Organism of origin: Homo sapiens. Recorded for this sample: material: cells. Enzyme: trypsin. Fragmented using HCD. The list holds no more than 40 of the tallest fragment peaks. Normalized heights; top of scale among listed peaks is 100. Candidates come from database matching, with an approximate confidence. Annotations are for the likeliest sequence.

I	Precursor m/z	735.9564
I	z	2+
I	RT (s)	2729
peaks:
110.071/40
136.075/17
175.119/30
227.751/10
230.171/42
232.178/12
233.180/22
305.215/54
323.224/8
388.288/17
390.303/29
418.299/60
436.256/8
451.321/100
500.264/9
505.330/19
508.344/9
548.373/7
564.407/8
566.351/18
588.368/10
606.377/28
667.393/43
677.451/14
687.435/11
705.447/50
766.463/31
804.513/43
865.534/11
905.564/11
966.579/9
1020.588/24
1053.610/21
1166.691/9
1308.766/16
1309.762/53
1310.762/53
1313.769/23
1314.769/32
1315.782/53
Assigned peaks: 451.321 = y1 | 418.299 = b1 | 305.215 = intact tag | 705.447 = b4 | 766.463 = y4 | 390.303 = a1 | 1020.588 = b7 | 1053.610 = y7 | 505.330 = b2 | 677.451 = a4 | 687.435 = b4-H2O | 966.579 = y6 | 564.407 = y2
Best match: (+304.21)-ISISDSIK(+304.21) (95%)
Formula: C53[13C]14H117N11[15N]4O20; Calculated mass: 1469.8950 Da; Intensity explained: 40%; From protein: NEDD4-binding protein 2 (N4BP2, Q86UW6); Precursor neutral mass: 1469.898 Da; Stretches of unproven order: I3-S4, D5-S6